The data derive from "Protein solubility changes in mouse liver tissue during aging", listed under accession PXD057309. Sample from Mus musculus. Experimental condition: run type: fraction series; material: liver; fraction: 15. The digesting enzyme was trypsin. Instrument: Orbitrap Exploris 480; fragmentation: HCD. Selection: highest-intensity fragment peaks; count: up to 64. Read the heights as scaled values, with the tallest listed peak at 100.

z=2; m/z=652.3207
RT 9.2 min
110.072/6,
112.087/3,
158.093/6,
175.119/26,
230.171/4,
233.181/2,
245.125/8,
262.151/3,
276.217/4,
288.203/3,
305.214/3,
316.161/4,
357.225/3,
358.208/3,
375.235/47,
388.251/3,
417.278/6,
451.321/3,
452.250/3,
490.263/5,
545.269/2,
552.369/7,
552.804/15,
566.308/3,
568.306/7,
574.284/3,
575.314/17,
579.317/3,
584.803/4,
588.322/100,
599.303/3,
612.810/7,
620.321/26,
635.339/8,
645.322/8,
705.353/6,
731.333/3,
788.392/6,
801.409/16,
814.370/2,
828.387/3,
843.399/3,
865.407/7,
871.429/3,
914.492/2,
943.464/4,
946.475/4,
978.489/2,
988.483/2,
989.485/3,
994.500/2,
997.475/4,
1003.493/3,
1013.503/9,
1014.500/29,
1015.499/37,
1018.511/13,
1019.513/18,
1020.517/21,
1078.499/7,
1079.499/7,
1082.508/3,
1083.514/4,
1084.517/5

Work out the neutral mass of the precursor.
Subtract 1.00728 from the m/z and multiply the result by 2: 1302.627 Da.

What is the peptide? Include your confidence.
[TMTpro]-M[Oxidation]M[Oxidation]NTDLSR, near certain, 99%

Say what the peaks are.
112.087  imm. R-NH3
158.093  y1-NH3
175.119  y1
245.125  y2-NH3
262.151  y2
305.214  tag ion
357.225  y3-H2O
358.208  y3-NH3
375.235  y3
452.250  b1
490.263  y4
574.284  y5-NH3
620.321  prec-CH4SO 2+
705.353  y6
788.392  y7-CH4SO
814.370  b4
865.407  b5-CH4SO
978.489  b6-CH4SO

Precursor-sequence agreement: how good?
Against the calculated m/z of 652.3189, the error is +2.7 ppm.

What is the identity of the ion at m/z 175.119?
The peak at m/z 175.119 comes from y1, that is, the last residue (R), charge 1+.

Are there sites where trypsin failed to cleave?
None present.